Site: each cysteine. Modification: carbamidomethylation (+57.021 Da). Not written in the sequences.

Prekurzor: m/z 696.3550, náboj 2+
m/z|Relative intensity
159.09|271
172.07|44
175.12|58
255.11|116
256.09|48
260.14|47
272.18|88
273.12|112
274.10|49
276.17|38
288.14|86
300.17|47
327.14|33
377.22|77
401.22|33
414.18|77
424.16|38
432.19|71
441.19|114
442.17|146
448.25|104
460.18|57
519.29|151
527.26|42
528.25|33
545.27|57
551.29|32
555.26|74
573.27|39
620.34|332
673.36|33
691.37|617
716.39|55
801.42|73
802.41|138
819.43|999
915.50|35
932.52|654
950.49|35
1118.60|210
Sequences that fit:
- N[Deamidated]GTWLQATAATTR | 60%
- NGTWLQATAATTR picked at isotope +1 | 30%
Measured neutral mass: 1390.695 Da
Ions assigned, assuming the first:
imm W: 159.09
y1: 175.12
b3-H2O: 256.09
internal-TW-CO: 260.14
internal-WL-CO: 272.18
b3: 274.10
y2: 276.17
internal-TW: 288.14
internal-WL: 300.17
y3: 377.22
y8-H2O^2+: 401.22
a4: 432.19
b4-H2O: 442.17
y4: 448.25
b4: 460.18
y5: 519.29
a5: 545.27
y10-NH3^2+: 551.29
b5-H2O: 555.26
b5: 573.27
y6: 620.34
y7-H2O: 673.36
y7: 691.37
y8-H2O: 801.42
y8-NH3: 802.41
y8: 819.43
y9-NH3: 915.50
y9: 932.52
y10: 1118.60

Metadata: The sample material stems from Homo sapiens. The sample was digested using trypsin. Fragmentation | HCD.